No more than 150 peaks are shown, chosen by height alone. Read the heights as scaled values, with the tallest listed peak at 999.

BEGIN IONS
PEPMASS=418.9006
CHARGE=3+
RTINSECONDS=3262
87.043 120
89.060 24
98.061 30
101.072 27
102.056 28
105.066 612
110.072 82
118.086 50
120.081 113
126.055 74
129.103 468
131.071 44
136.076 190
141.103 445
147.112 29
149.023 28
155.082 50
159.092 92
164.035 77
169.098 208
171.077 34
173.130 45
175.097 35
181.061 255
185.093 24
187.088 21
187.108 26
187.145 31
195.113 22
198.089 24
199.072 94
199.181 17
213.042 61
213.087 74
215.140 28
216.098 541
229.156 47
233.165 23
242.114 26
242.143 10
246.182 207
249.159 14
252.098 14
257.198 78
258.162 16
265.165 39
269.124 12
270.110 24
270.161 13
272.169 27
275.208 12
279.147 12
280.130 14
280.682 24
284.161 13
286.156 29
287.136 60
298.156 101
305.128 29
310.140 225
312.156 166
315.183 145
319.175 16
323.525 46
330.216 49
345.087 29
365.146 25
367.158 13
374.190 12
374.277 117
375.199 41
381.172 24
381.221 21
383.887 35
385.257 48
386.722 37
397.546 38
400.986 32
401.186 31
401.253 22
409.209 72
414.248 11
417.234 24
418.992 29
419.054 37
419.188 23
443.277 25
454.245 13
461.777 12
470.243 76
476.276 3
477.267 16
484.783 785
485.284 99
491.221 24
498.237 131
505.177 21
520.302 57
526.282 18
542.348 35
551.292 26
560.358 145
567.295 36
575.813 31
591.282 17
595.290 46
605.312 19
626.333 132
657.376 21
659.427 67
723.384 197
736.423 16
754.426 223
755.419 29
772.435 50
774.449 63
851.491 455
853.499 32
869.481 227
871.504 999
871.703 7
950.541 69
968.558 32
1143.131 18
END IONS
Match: SQAPPDVWKKV
Reliability: 99%
Modified residues: none
Molecular formula: C58H91N15O16
Error: +2.5 ppm
Bond coverage: 9 of 10
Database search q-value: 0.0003
Order not shown by the fragments: S1-Q2
Fragment annotation:
- 118.086: y1
- 246.182: y2
- 374.277: y3
- 560.358: y4
- 280.682: y4(2+)
- 659.427: y5
- 330.216: y5(2+)
- 774.449: y6
- 871.504: y7
- 968.558: y8
- 484.783: y8(2+)
- 323.525: y8(3+)
- 520.302: y9(2+)
- 216.098: b2
- 287.136: b3
- 229.156: y2-17
- 542.348: y4-18
- 272.169: y4-17(2+)
- 853.499: y7-18
- 950.541: y8-18
- 575.813: y10-17(2+)
- 198.089: b2-18
- 199.072: b2-17
- 269.124: b3-18
- 270.110: b3-17
- 367.158: b4-17
- 310.140: PPD internal
- 312.156: PDV internal
- 401.186: DVW internal
- 409.209: PPDV internal
- 414.248: VWK internal
- 443.277: WKK internal
- 498.237: PDVW internal
- 595.290: PPDVW internal
- 626.333: PDVWK internal
- 723.384: PPDVWK internal
- 754.426: PDVWKK internal
- 101.072: imm(Q)
- 159.092: imm(W)
- 485.284: y8(2+) isotope

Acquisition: Sample organism: Homo sapiens. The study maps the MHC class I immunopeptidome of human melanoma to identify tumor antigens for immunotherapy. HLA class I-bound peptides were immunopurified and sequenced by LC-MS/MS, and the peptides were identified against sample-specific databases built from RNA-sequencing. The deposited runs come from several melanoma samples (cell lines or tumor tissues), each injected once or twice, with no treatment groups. The sample: extract: MHC class I immunoprecipitated peptides. Protease digestion: not performed. Instrument = orbitrap.